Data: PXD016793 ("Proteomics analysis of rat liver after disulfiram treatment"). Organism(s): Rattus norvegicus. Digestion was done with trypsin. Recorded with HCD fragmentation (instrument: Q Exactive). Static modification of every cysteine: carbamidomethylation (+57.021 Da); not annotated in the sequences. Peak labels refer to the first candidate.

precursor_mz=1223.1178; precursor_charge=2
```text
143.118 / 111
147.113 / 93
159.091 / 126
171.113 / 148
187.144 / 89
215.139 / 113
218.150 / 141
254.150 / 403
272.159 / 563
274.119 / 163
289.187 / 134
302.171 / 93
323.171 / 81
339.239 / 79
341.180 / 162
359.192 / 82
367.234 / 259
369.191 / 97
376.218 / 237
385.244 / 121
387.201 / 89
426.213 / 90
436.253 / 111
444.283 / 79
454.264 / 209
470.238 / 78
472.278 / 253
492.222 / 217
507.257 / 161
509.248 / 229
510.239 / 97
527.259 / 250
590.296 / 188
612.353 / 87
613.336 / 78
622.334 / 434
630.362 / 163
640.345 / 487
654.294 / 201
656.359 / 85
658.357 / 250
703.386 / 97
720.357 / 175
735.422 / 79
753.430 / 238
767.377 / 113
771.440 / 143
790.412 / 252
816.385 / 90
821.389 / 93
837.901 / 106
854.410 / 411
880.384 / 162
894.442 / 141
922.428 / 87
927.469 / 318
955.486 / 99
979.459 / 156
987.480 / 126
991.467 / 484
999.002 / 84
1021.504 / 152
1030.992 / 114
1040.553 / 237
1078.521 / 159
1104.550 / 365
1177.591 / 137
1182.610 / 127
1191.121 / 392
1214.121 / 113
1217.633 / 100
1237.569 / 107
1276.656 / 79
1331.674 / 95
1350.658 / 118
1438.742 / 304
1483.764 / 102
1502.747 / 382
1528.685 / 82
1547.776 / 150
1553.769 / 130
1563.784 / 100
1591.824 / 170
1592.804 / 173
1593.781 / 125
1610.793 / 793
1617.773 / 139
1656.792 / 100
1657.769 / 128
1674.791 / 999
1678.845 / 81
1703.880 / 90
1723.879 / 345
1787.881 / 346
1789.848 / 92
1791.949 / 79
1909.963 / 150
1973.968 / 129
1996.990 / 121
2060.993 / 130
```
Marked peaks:
a2 143.118
y1 147.113
imm W 159.091
b2 171.113
LT-CO internal 187.144
LT internal 215.139
y2 218.150
b3-H2O 254.150
b3 272.159
SW internal 274.119
y3 289.187
TLS internal 302.171
y4-NH3 359.192
b4-H2O 367.234
LSW-H2O internal 369.191
y4 376.218
b4 385.244
LSW internal 387.201
a5 444.283
b5-H2O 454.264
b5 472.278
y5 507.257
y6-CH4SO 590.296
a6 630.362
b6-H2O 640.345
y6 654.294
b6 658.357
b7-H2O 753.430
y7 767.377
b7 771.440
y8-CH4SO 790.412
y16++ 837.901
y8 854.410
y17++ 894.442
y9-CH4SO 927.469
y18-CH4SO++ 955.486
y18++ 987.480
y9 991.467
y19-CH4SO++ 999.002
y19++ 1030.992
y10-CH4SO 1040.553
y20-H2O++ 1078.521
y10 1104.550
precursor-CH4SO++ 1191.121
precursor-H2O++ 1214.121
y11 1217.633
y12 1331.674
y14-CH4SO 1438.742
y14 1502.747
y15-CH4SO 1553.769
b15 1591.824
y16-CH4SO 1610.793
y15 1617.773
y16-H2O 1656.792
y16-NH3 1657.769
y16 1674.791
b16 1678.845
y17-CH4SO 1723.879
y17 1787.881
b17 1791.949
y18-CH4SO 1909.963
y18 1973.968
y19-CH4SO 1996.990
y19 2060.993
Possible sequences: {"GLTLSWIGDGNNILHSIM[Oxidation]MSAAK": 0.98}
Elemental formula: C106H173N29O33S2
Error: +0.8 ppm
Share of listed intensity explained: 75%
Bonds covered: 20 of 22
Source protein: Ornithine transcarbamylase, mitochondrial (Otc, P00481)
Neutral mass: 2444.221 Da